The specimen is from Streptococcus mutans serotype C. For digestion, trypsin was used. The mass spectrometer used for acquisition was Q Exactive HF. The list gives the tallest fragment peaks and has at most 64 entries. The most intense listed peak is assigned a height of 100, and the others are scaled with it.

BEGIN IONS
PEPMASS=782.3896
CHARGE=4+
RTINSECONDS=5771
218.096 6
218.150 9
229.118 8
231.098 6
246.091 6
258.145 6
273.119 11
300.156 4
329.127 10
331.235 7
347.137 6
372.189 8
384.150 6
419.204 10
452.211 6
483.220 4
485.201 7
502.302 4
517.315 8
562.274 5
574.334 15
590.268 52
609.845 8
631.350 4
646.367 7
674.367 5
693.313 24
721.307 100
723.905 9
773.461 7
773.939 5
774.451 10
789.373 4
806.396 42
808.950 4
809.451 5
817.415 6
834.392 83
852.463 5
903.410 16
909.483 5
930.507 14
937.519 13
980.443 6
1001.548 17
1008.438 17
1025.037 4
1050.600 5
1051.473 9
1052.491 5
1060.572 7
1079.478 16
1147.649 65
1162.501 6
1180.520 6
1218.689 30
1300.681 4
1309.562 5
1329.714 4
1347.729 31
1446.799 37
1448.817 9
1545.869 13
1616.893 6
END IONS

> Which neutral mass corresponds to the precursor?
3125.529 Da, the result of (m/z minus 1.00728) times 4.

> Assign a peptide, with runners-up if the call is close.
RFDNGMIC[+71.0371]ATENSAVVEAPIYKEWLAK 90%

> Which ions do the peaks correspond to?
218.096 [int(C[+71.0371]A-CO)] | 218.150 [y2] | 229.118 [int(VE)] | 231.098 [int(TE)] | 246.091 [int(C[+71.0371]A)] | 258.145 [int(KE)] | 273.119 [int(NSA)] | 300.156 [int(VEA)] | 329.127 [int(C[+71.0371]AT-H2O)] | 331.235 [y3] | 347.137 [int(C[+71.0371]AT)] | 372.189 [int(NSAV)] | 419.204 [b3] | 502.302 [int(PIYK)] | 517.315 [y4] | 562.274 [a5] | 574.334 [y9++] | 590.268 [b5] | 609.845 [y10++] | 674.367 [y11++] | 693.313 [a6] | 721.307 [b6] | 723.905 [y12++] | 774.451 [y6] | 806.396 [a7] | 808.950 [y14++] | 809.451 [y14++ isotope] | 834.392 [b7] | 852.463 [y15++] | 909.483 [y16++] | 937.519 [y7] | 980.443 [a8] | 1008.438 [b8] | 1050.600 [y8] | 1051.473 [a9] | 1079.478 [b9] | 1147.649 [y9] | 1162.501 [b10-H2O] | 1180.520 [b10] | 1218.689 [y10] | 1309.562 [b11] | 1329.714 [y11-H2O] | 1347.729 [y11] | 1446.799 [y12] | 1545.869 [y13] | 1616.893 [y14]